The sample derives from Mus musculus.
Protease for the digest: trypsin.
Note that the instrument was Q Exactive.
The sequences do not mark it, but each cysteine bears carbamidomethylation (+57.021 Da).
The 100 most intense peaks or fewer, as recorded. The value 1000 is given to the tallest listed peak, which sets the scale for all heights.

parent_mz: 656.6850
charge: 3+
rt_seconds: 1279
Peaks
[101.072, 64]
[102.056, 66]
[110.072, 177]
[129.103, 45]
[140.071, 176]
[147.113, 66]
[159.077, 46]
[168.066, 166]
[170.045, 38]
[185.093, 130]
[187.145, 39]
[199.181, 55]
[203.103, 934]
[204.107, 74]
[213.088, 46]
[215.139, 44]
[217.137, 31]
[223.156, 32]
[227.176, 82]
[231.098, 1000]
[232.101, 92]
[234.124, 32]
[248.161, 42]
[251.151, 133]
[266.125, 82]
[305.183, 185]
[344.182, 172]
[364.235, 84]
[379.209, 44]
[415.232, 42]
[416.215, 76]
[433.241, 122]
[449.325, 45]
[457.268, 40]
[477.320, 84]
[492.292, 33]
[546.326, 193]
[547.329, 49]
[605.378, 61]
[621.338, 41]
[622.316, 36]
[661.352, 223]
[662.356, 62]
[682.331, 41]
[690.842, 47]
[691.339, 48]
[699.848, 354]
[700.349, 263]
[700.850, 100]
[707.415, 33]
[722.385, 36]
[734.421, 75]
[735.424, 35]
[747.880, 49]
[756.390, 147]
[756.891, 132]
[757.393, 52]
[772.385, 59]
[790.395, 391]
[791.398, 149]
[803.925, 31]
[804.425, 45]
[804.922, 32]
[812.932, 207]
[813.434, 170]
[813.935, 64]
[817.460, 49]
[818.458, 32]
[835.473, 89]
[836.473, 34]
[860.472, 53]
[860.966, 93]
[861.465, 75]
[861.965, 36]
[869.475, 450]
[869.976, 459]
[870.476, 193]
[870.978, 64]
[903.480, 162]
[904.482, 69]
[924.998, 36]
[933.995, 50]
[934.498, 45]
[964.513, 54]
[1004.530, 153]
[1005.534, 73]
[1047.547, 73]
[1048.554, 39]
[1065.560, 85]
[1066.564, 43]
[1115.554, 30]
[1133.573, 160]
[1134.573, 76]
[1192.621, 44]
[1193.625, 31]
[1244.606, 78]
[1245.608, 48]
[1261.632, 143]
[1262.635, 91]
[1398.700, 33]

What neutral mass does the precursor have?
Mass (neutral) 1967.033 Da, computed as (m/z − 1.00728) × 3.

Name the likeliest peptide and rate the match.
TEILLHQETIEDIQGTK (prob. 99%)

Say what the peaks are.
101.07 -> Q immonium | 102.06 -> E immonium | 110.07 -> H immonium | 129.10 -> y_1-H2O | 147.11 -> y_1 | 159.08 -> internal-GT | 187.15 -> internal-TI-CO | 199.18 -> internal-IL-CO | 203.10 -> a_2 | 204.11 -> a_2 M+1 | 213.09 -> b_2-H2O | 215.14 -> internal-TI | 223.16 -> internal-LH-CO | 227.18 -> internal-IL | 231.10 -> b_2 | 232.10 -> b_2 M+1 | 248.16 -> y_2 | 251.15 -> internal-LH | 266.13 -> internal-HQ | 305.18 -> y_3 | 344.18 -> b_3 | 364.24 -> internal-LLH | 379.21 -> internal-LHQ | 415.23 -> y_4-H2O | 416.22 -> y_4-NH3 | 433.24 -> y_4 | 457.27 -> b_4 | 477.32 -> internal-ILLH | 492.29 -> internal-LLHQ | 546.33 -> y_5 | 547.33 -> y_5 M+1 | 622.32 -> y_11-H2O²⁺ | 661.35 -> y_6 | 662.36 -> y_6 M+1 | 690.84 -> y_12-H2O²⁺ | 691.34 -> y_12-NH3²⁺ | 699.85 -> y_12²⁺ | 700.35 -> y_12²⁺ M+1 | 700.85 -> y_12²⁺ M+2 | 707.42 -> b_6 | 747.88 -> y_13-NH3²⁺ | 756.39 -> y_13²⁺ | 756.89 -> y_13²⁺ M+1 | 757.39 -> y_13²⁺ M+2 | 772.39 -> y_7-H2O | 790.40 -> y_7 | 791.40 -> y_7 M+1 | 803.93 -> y_14-H2O²⁺ | 804.43 -> y_14-NH3²⁺ | 804.92 -> y_14-NH3²⁺ M+1 | 812.93 -> y_14²⁺ | 813.43 -> y_14²⁺ M+1 | 813.94 -> y_14²⁺ M+2 | 817.46 -> b_7-H2O | 818.46 -> b_7-H2O M+1 | 835.47 -> b_7 | 836.47 -> b_7 M+1 | 860.47 -> y_15-H2O²⁺ | 860.97 -> y_15-NH3²⁺ | 861.47 -> y_15-NH3²⁺ M+1 | 861.97 -> y_15-NH3²⁺ M+2 | 869.48 -> y_15²⁺ | 869.98 -> y_15²⁺ M+1 | 870.48 -> y_15²⁺ M+2 | 870.98 -> y_15²⁺ M+3 | 903.48 -> y_8 | 904.48 -> y_8 M+1 | 925.00 -> y_16-H2O²⁺ | 934.00 -> y_16²⁺ | 934.50 -> y_16²⁺ M+1 | 964.51 -> b_8 | 1004.53 -> y_9 | 1005.53 -> y_9 M+1 | 1047.55 -> b_9-H2O | 1048.55 -> b_9-H2O M+1 | 1065.56 -> b_9 | 1066.56 -> b_9 M+1 | 1115.55 -> y_10-H2O | 1133.57 -> y_10 | 1134.57 -> y_10 M+1 | 1244.61 -> y_11-NH3 | 1245.61 -> y_11-NH3 M+1 | 1261.63 -> y_11 | 1262.64 -> y_11 M+1 | 1398.70 -> y_12